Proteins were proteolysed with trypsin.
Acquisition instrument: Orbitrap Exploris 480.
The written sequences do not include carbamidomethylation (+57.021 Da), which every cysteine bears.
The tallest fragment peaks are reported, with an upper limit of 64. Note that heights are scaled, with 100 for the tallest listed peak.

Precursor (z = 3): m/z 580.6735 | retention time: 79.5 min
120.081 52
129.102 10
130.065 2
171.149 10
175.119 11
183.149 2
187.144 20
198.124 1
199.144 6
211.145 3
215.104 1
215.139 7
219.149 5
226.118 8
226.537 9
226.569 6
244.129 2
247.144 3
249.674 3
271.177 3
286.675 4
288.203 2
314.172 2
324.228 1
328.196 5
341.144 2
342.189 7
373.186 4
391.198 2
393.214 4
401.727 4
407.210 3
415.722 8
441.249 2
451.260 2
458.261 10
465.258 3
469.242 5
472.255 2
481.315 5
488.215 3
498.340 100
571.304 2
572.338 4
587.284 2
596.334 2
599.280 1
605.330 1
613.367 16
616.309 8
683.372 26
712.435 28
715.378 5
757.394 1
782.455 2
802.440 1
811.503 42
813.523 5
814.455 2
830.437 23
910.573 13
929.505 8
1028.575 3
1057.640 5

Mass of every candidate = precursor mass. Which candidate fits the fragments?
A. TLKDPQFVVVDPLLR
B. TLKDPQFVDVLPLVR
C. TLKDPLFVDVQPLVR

TLKDPQFVVVDPLLR, labeled A. b and y ions matched: 18 for A, 12 for B and 3 for C.

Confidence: 0.99
Assigned peaks:
498.340,y4
120.081,F immonium
811.503,y7
712.435,y6
683.372,b6
830.437,b7
187.144,a2
613.367,y5
910.573,y8
175.119,y1
171.149,VV-28 internal
458.261,b4
929.505,b8
415.722,b7^2
226.118,PQ internal
342.189,b6^2
215.139,b2
199.144,VV internal
1057.640,y9
481.315,y4-17
219.149,FV-28 internal
469.242,KDPQ internal
373.186,PQF internal
1028.575,b9
465.258,b8^2
407.210,b7-17^2
211.145,PL internal
249.674,y4^2
247.144,FV internal
488.215,DPQF internal
271.177,y2-17
472.255,PQFV internal
288.203,y2
244.129,KD internal
314.172,VVD internal
341.144,DPQ internal
596.334,y5-17
183.149,PL-28 internal
324.228,PLL internal
198.124,PQ-28 internal
215.104,VD internal
802.440,a7